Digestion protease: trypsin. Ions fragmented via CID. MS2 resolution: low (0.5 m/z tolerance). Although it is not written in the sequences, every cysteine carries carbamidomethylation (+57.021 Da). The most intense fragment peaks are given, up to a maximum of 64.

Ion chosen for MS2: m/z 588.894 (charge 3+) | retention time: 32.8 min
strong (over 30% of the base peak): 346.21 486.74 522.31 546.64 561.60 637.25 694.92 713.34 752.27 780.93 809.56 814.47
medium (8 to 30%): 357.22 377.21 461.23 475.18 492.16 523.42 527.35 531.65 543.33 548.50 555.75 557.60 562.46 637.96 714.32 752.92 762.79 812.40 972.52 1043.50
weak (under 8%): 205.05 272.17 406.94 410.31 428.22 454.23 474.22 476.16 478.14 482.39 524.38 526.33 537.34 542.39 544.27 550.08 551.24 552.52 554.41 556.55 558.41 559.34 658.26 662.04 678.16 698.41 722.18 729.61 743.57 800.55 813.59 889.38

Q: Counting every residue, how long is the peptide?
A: Residue count: 16.

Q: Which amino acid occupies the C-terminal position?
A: R (arginine).

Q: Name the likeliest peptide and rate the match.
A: M[+15.9949]GGDDVMACVHDDNGR
Confidence in the match: confident

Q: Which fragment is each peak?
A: 205.05 = b2, 346.21 = y3, 357.22 = y6 2+, 377.21 = b4, 461.23 = y4, 474.22 = b5-H2O, 486.74 = y8 2+, 492.16 = b5, 522.31 = y9 2+, 637.25 = y11 2+, 694.92 = y12 2+, 713.34 = y6, 714.32 = y6 13C, 722.18 = b7, 752.27 = y13 2+, 780.93 = y14 2+, 809.56 = y15 2+, 812.40 = y7, 813.59 = y7 13C, 972.52 = y8, 1043.50 = y9

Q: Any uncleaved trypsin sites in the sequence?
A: No missed cleavages.

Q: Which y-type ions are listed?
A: y3, y4, y6, y7, y8, y9, y11, y12, y13, y14 and y15.